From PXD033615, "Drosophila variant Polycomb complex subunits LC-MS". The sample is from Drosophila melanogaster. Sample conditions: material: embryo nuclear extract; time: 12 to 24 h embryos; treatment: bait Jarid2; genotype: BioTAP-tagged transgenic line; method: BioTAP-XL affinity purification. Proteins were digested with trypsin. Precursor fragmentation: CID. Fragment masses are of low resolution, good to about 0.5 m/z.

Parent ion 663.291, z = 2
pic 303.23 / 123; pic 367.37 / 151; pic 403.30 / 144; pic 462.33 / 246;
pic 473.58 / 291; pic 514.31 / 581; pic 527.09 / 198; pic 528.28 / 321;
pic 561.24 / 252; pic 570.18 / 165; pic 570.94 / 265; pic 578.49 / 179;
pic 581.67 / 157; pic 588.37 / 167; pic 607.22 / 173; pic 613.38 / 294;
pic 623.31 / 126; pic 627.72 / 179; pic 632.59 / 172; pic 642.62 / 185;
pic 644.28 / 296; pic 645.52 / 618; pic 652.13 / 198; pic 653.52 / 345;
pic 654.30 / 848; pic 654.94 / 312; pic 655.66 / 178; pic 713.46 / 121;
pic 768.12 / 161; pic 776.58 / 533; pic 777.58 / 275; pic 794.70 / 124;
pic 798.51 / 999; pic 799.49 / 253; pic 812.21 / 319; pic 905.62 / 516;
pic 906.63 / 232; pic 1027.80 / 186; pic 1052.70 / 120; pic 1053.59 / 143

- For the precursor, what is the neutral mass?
  It comes to 1324.567 Da, via (m/z − 1.00728) × 2.

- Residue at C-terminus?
  It is lysine (K).

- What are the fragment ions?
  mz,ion
367.37,y3
403.30,b4-H2O
514.31,y4
527.09,y8^2
613.38,y5
654.30,p-H2O^2
713.46,b6
776.58,y6
777.58,y6 isotope
812.21,b7
905.62,y7
906.63,y7 isotope
1052.70,y8

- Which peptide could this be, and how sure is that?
  - ADSFEYVM(ox)YGK | 0.99

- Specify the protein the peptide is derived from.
  DNA-directed RNA polymerases I, II, and III subunit RPABC3 (Polr2H, Q9VNZ3), residues 85 to 95.